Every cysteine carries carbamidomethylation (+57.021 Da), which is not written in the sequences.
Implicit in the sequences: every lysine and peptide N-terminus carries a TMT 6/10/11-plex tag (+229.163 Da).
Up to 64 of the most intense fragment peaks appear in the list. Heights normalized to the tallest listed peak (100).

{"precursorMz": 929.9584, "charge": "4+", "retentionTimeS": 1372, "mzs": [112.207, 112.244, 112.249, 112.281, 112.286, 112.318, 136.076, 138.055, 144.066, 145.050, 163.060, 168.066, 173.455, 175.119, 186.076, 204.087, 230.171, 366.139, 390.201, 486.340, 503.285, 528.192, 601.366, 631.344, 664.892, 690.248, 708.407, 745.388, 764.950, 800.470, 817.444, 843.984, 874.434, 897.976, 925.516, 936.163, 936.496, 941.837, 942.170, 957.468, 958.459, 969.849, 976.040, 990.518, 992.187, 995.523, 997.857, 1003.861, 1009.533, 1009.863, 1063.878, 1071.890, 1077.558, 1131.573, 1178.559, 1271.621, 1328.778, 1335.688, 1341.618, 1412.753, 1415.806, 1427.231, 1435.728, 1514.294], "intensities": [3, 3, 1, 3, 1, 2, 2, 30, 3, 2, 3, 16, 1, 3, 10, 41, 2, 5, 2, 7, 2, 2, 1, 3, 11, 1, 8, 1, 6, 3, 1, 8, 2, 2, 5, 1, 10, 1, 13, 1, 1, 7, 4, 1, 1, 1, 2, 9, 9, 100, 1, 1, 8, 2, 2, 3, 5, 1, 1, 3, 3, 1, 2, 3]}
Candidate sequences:
- CLQN[+892.3172]ETYSALSPGKSEDVVLR: very likely
PTMs: an N-glycan of composition HexNAc2Hex3 on N4 | Error: +0.8 ppm | Intensity explained: 80% | From protein: Acrosin-binding protein (ACRBP, Q8NEB7) | Residues: 509-529 | Protein's organism: Homo sapiens | Order taken from the database: P12-K14, S15-E16, V18-L20
Interpreted peaks: 136.076 imm Y, 138.055 oxonium HexNAc fragment, 144.066 oxonium HexNAc fragment, 168.066 oxonium HexNAc-2H2O, 175.119 y(1)+, 186.076 oxonium HexNAc-H2O, 204.087 oxonium HexNAc, 230.171 tag ion, 366.139 oxonium HexHexNAc, 390.201 b(1)+, 486.340 y(4)+, 503.285 b(2)+, 528.192 oxonium Hex2HexNAc, 601.366 y(5)+, 631.344 b(3)+, 664.892 y(10)++, 708.407 y(11)++, 745.388 b(4)+, 764.950 y(12)++, 800.470 y(13)++, 817.444 y(7)+, 843.984 y(14)++, 874.434 b(5)+, 925.516 y(15)++, 942.170 Y0+++, 957.468 b(6)-H2O+, 958.459 b(6)-NH3+, 976.040 y(16)++, 995.523 b(14)-H2O++, 1009.863 Y1+++, 1077.558 Y2+++, 1131.573 Y3+++, 1328.778 y(10)+, 1412.753 Y0++, 1415.806 y(11)+, 1514.294 Y1++

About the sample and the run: The sample was sourced from Homo sapiens. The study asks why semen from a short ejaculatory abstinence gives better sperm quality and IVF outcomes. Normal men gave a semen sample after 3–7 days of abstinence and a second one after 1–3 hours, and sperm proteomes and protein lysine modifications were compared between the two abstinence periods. The sample: material: sperm from semen; clinical group: normal. The digest was prepared with trypsin. Instrument and fragmentation method: Orbitrap Fusion, HCD.